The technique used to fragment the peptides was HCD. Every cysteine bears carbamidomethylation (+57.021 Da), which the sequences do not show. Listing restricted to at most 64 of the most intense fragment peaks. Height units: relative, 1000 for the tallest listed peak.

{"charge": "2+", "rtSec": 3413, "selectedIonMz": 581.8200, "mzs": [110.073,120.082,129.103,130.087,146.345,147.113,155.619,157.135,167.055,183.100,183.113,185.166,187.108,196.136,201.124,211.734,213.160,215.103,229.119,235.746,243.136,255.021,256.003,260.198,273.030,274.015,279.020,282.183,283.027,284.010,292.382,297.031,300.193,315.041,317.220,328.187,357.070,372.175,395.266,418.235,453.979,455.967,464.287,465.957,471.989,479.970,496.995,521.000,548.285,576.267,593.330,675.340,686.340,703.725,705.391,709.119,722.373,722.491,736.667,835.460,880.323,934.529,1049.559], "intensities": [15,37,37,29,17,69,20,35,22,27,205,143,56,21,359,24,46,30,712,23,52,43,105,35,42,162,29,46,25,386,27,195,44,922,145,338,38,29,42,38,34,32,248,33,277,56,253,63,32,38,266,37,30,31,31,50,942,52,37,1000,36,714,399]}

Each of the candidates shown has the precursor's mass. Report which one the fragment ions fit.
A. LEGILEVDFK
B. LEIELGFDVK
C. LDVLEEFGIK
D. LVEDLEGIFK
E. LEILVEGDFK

C; LDVLEEFGIK. Per candidate, the matched b and y ions number 3 for A, 3 for B, 12 for C, 5 for D and 3 for E.

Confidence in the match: 90%
Identified fragments: 147.11 y1; 260.20 y2; 317.22 y3; 464.29 y4; 593.33 y5; 722.37 y6; 835.46 y7; 418.24 y7++; 934.53 y8; 1049.56 y9; 229.12 b2; 328.19 b3; 129.10 y1-H2O; 130.09 y1-NH3; 201.12 a2; 300.19 a3; 185.17 VL-CO internal; 187.11 DV-CO internal; 213.16 VL internal; 215.10 DV internal; 243.14 LE internal; 372.18 LEE internal; 120.08 F immonium